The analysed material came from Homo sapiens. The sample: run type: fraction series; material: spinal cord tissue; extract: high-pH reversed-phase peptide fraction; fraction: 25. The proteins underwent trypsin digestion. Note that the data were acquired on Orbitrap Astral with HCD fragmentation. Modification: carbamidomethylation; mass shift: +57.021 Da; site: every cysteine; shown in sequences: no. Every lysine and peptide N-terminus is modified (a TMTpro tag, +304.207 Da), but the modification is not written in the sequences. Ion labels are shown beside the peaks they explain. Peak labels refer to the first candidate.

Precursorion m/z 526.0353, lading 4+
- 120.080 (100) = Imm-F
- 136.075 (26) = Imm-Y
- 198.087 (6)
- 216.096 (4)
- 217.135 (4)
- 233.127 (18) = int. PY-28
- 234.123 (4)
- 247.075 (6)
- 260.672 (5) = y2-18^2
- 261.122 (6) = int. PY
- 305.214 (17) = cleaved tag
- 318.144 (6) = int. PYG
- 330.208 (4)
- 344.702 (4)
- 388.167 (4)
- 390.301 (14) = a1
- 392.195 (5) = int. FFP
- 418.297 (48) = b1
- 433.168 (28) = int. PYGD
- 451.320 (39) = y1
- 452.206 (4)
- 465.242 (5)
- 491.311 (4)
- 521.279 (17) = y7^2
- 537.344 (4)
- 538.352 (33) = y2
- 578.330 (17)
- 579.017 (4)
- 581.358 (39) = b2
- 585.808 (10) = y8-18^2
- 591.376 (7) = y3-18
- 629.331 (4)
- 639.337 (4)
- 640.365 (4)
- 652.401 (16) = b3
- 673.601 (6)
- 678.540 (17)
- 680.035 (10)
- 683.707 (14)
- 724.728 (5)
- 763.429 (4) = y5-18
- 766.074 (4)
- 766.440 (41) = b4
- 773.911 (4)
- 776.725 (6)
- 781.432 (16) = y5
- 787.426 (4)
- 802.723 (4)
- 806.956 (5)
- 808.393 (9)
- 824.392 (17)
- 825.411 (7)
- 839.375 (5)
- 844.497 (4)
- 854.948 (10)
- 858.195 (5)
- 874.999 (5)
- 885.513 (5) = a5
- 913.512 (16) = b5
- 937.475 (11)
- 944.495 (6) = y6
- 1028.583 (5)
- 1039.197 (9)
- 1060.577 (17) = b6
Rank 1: IYANFFPYGDASK, confident
PTMs: only the fixed ones; Calculated monoisotopic mass: 2100.1177 Da; Error: -2.7 ppm; Matched intensity: 68%; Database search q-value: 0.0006; Neutral mass: 2100.112 Da; Residues the ladder does not order: G9-A11